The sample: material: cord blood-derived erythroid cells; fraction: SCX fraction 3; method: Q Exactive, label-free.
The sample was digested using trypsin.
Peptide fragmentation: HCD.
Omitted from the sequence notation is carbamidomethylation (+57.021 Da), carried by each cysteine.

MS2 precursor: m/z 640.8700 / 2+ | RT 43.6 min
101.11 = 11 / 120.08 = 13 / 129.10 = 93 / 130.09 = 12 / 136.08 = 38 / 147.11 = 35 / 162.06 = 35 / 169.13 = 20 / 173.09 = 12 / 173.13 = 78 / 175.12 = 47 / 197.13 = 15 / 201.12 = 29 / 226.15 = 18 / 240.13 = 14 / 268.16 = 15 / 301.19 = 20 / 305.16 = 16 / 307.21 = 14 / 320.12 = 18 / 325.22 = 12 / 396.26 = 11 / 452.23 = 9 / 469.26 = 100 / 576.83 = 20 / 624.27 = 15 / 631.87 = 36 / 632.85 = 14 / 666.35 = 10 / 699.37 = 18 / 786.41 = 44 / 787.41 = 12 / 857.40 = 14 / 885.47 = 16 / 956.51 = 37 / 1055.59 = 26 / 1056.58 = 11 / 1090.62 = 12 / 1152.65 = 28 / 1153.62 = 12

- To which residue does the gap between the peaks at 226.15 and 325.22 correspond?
  It works out to 99.07, which fits valine (V) (residue mass 99.07).

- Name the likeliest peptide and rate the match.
  KPVAVSPELGQR, probability 99%

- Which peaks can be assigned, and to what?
  175.12: y1
699.37: y6
786.41: y7
885.47: y8
956.51: y9
1055.59: y10
1152.65: y11
576.83: y11^2+
226.15: b2
325.22: b3
396.26: b4
307.21: b3-H2O
101.11: a1
631.87: p-H2O^2+
268.16: int PVA

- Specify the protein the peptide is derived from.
  Tripartite motif-containing protein 10 (TRIM10, Q9UDY6), residues 268 to 279.